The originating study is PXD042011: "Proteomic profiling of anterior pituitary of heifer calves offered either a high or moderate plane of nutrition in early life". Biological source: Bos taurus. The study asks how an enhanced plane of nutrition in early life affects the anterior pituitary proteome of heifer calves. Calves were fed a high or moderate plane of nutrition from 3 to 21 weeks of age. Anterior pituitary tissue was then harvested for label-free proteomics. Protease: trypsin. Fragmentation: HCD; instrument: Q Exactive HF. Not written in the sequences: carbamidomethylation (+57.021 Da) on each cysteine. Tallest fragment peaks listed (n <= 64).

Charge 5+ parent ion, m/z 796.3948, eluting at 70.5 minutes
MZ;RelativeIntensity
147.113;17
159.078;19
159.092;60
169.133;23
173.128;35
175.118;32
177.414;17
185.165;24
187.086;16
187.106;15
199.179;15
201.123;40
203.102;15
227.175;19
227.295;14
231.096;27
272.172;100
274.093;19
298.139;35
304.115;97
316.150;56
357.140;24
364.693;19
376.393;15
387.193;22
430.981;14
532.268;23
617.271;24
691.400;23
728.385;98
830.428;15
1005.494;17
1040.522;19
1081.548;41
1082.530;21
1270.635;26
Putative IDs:
1. LSDATEEGAWAAVAADQRDSTLSLHLSTPANAPVGHYR, 0.60
Observed mass: 3976.938 Da
Fragment ions: y6 at 728.385 | int(DST) at 304.115 | immonium W at 159.092 | b3 at 316.150 | y10 at 1081.548 | b2 at 201.123 | a2 at 173.128 | b3-H2O at 298.139 | y1 at 175.118 | int(TE) at 231.096 | b6 at 617.271 | y4 at 532.268 | b4 at 387.193 | y6++ at 364.693 | int(TE-CO) at 203.102